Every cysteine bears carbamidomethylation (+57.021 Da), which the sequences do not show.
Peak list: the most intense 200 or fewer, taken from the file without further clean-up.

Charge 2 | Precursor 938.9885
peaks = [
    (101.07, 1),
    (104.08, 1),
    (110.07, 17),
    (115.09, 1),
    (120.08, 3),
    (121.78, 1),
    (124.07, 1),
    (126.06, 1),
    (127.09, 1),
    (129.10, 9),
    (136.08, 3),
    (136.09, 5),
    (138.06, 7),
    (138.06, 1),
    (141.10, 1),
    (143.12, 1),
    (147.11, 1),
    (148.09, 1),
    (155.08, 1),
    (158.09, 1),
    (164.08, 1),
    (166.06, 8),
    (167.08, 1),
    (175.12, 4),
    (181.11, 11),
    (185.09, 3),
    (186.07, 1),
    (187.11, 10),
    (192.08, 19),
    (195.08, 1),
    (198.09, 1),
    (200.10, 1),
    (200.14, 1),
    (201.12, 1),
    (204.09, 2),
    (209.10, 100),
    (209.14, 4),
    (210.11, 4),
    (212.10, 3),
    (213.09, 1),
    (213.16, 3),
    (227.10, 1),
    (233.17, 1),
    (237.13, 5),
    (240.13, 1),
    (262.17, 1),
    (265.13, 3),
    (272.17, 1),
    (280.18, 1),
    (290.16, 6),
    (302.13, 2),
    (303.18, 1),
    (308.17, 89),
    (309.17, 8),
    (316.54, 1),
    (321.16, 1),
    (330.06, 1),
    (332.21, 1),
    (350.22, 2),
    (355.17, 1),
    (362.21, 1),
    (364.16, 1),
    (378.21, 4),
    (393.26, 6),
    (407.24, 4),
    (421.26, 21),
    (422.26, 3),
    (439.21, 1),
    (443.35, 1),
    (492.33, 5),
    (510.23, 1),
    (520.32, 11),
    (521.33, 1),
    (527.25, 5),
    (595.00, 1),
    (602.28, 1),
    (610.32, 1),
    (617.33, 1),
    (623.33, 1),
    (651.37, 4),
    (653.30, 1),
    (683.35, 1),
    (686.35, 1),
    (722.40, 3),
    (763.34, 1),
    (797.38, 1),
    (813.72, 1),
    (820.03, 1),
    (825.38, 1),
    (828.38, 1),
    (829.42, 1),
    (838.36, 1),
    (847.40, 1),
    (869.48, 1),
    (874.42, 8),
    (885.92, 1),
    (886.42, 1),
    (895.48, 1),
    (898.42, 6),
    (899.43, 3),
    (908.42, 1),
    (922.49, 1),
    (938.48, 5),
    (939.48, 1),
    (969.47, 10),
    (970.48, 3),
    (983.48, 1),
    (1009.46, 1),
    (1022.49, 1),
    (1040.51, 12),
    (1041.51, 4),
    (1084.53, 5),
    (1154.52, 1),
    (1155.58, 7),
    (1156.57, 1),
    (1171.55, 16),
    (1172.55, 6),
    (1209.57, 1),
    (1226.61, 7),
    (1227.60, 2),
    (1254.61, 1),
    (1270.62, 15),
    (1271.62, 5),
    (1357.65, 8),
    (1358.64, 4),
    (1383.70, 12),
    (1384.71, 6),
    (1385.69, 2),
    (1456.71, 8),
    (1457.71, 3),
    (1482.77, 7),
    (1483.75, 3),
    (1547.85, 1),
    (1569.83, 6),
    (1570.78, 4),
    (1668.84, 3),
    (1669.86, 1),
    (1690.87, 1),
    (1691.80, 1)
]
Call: AHVIVMAATNRPNSIDPA
Reliability: almost certain
Chemical formula: C80H133N25O25S | Precursor error: -0.0 ppm | Intensity explained: 59% | Bonds covered: 10 of 17 | Species: Homo sapiens | Order taken from the database: A1-H2, N10-I15, P17-A18
Fragment annotation:
110.07 → Imm-H
181.11 → a(2)
185.09 → int(DP-CO)
187.11 → y(2)
201.12 → int(SI)
209.10 → b(2)
209.14 → int(HV-CO)
210.11 → b(2) iso1
212.10 → int(PN)
213.09 → int(DP)
213.16 → int(VI)
237.13 → int(HV)
280.18 → a(3)
290.16 → b(3)-H2O
302.13 → y(3)
308.17 → b(3)
309.17 → b(3) iso1
350.22 → int(HVI)
393.26 → a(4)
421.26 → b(4)
422.26 → b(4) iso1
520.32 → b(5)
521.33 → b(5) iso1
527.25 → int(PNSID)
651.37 → b(6)
722.40 → b(7)
983.48 → y(9)
1084.53 → y(10)
1155.58 → y(11)
1156.57 → y(11) iso1
1209.57 → y(12)-NH3
1226.61 → y(12)
1357.65 → y(13)
1358.64 → y(13) iso1
1456.71 → y(14)
1457.71 → y(14) iso1
1569.83 → y(15)
1690.87 → b(16)

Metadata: Origin (species): Homo sapiens. Conditions of this sample: material: peripheral blood mononuclear cells; treatment: untreated control; extract: cytoplasmic proteins; method: LC-MS/MS, Q Exactive. Fragmentation: HCD.